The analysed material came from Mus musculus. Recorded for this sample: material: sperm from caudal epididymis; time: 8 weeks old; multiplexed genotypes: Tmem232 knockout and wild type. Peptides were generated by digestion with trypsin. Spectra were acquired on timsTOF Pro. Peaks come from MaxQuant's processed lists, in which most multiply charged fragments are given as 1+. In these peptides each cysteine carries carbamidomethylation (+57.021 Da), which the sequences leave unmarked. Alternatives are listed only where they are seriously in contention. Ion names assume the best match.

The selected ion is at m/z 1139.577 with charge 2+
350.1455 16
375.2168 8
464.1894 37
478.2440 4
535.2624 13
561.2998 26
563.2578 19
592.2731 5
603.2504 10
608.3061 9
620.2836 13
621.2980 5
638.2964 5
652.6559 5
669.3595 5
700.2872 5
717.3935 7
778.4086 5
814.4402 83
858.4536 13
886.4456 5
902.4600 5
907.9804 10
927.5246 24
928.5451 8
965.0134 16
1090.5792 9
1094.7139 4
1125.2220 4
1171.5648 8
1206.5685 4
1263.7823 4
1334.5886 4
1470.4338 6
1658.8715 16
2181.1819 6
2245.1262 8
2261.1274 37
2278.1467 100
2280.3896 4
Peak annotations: 375.2168 -> y3 +LDK; 561.2998 -> y4 +W; 717.3935 -> y6 +GV; 814.4402 -> y7 +P; 927.5246 -> y8 +L; 1090.5792 -> y9 +Y; 1658.8715 -> y14; 858.4536 -> y15(2+) +G; 907.9804 -> y16(2+) +V; 965.0134 -> y17(2+) +N; 350.1455 -> b2 +YW; 464.1894 -> b3 +N; 563.2578 -> b4 +V; 620.2836 -> b5 +G; 603.2504 -> b5-NH3; 1171.5648 -> b10-NH3; 1334.5886 -> b11-NH3; 535.2624 -> a4; 2278.1467 -> prec
Potential peptides:
* YWNVGPQETLYLPGVWLDK - almost certain
Calculated monoisotopic mass: 2277.1470 Da | Matched intensity: 75% | Backbone bonds with an ion: 10 of 18 | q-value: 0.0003 | Source protein: Beta-galactosidase-1-like protein 2 (Glb1l2, Q3UPY5) | Residues: 586-604 | Taxon: Mus musculus | Measured neutral mass: 2277.139 Da